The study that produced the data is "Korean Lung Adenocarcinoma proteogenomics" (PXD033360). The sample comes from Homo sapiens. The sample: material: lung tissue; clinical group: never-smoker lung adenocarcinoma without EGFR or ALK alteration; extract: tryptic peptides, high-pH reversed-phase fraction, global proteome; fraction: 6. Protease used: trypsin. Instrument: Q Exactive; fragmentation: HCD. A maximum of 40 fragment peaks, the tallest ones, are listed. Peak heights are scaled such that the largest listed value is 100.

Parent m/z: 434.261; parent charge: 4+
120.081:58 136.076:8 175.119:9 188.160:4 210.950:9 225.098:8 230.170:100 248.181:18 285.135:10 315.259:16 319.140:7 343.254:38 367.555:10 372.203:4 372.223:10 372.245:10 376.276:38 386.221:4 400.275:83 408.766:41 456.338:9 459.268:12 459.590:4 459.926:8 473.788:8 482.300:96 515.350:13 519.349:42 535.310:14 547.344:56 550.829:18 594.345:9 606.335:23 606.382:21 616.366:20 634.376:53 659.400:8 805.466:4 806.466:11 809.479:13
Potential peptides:
1. [TMT6plex]-LGFSHFGNIRK[TMT6plex], 99%
Chemical formula: C75[13C]8H130N20[15N]2O18
Calculated monoisotopic mass: 1733.0143 Da
Source protein: Liprin-beta-2 (PPFIBP2, Q8ND30)
Position in protein: 816-826
Species: Homo sapiens
Neutral mass: 1733.015 Da
Matched peaks:
120.081 → immonium F
225.098 → int. SH
230.170 → cleaved tag
285.135 → int. HF
315.259 → a1
319.140 → int. FGN
343.254 → b1
367.555 → y7+++
376.276 → y1
386.221 → b5++
400.275 → b2
408.766 → y5++
473.788 → y6-NH3++
482.300 → y6++
515.350 → y2-NH3
519.349 → a3
547.344 → b3
550.829 → y7++
594.345 → y8++
606.382 → a4
616.366 → b4-H2O
634.376 → b4